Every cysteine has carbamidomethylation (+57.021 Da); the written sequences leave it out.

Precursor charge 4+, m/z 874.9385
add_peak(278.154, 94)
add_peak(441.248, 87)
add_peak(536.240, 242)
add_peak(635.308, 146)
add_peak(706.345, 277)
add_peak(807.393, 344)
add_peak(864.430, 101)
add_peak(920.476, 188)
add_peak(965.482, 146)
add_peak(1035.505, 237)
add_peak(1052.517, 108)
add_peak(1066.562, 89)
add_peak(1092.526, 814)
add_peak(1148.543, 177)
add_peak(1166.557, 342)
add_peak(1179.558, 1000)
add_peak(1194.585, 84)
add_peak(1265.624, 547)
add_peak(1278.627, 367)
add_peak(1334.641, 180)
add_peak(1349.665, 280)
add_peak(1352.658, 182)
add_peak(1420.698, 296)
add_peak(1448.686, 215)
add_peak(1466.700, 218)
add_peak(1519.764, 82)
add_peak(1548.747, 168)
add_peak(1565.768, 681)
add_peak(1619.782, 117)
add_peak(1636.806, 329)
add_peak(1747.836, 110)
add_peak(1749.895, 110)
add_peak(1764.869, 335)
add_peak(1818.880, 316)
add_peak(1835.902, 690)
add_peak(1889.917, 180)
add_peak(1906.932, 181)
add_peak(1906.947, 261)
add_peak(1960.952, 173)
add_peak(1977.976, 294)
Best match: AAANLQSHATSNVSNVAQAAAVAAVSGDLTAVEEMK, high, 99%
Formula: C145H242N44O54S; Calculated monoisotopic mass: 3495.7264 Da; Mass error: -0.4 ppm; Backbone bonds with an ion: 26 of 35; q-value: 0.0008; Source protein: Aminotransferase (SRIMR7_22210, A0ABY3Z8T3); Position in protein: 274-309; Observed mass: 3495.725 Da; Order not fixed by the main ion series: A1-L5, Q6-A9, M35-K36
Assigned peaks:
m/z 278.154: y2
m/z 536.240: y4
m/z 635.308: y5
m/z 706.345: y6
m/z 807.393: y7
m/z 920.476: y8
m/z 1035.505: y9
m/z 1092.526: y10
m/z 1179.558: y11
m/z 1278.627: y12
m/z 1349.665: y13
m/z 1420.698: y14
m/z 1519.764: y15
m/z 441.248: b5
m/z 864.430: b9
m/z 965.482: b10
m/z 1052.517: b11
m/z 1166.557: b12
m/z 1265.624: b13
m/z 1352.658: b14
m/z 1466.700: b15
m/z 1565.768: b16
m/z 1636.806: b17
m/z 1764.869: b18
m/z 1835.902: b19
m/z 1906.932: b20
m/z 1977.976: b21
m/z 1148.543: b12-H2O
m/z 1334.641: b14-H2O
m/z 1448.686: b15-H2O
m/z 1548.747: b16-NH3
m/z 1619.782: b17-NH3
m/z 1747.836: b18-NH3
m/z 1818.880: b19-NH3
m/z 1889.917: b20-NH3
m/z 1960.952: b21-NH3

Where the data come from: In terms of species, the sample is from Streptomyces rimosus subsp. rimosus. Experimental condition: material: cells. The digesting enzyme was trypsin. Run on Q Exactive HF. Where isotope peaks gave a fragment's charge, it was converted to its singly charged m/z.